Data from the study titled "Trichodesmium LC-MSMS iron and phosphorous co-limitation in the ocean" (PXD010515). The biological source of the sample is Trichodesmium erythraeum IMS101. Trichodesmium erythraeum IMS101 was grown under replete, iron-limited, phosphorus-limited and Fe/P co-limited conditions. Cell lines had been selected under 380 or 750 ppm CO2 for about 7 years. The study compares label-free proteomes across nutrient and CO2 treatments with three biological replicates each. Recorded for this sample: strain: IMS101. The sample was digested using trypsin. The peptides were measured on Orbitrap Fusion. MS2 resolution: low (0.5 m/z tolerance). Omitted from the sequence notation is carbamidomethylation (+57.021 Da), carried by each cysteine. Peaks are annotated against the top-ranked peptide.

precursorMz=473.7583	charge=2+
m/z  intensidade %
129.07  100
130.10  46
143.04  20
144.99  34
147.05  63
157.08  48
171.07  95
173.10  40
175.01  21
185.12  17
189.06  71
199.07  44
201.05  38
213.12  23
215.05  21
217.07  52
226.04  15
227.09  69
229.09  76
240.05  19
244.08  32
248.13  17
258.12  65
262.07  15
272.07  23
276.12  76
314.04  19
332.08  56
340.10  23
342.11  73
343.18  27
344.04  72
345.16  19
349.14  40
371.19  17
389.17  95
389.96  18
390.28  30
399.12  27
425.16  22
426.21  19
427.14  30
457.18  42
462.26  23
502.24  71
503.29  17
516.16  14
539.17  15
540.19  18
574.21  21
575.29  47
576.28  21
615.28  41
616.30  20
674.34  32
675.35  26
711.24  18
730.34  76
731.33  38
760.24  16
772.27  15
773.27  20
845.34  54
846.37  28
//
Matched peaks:
147.05  y1
276.12  y2
389.17  y3
502.24  y4
615.28  y5
730.34  y6
845.34  y7
217.07  b2
332.08  b3
129.07  y1-H2O
371.19  y3-H2O
314.04  b3-H2O
427.14  b4-H2O
540.19  b5-H2O
189.06  a2
503.29  y4+i
616.30  y5+i
731.33  y6+i
846.37  y7+i
Call: TDDLLLEK
Confidence: 99%
Competing matches: none in contention
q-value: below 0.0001
Protein's organism: Trichodesmium erythraeum
Measured neutral mass: 945.502 Da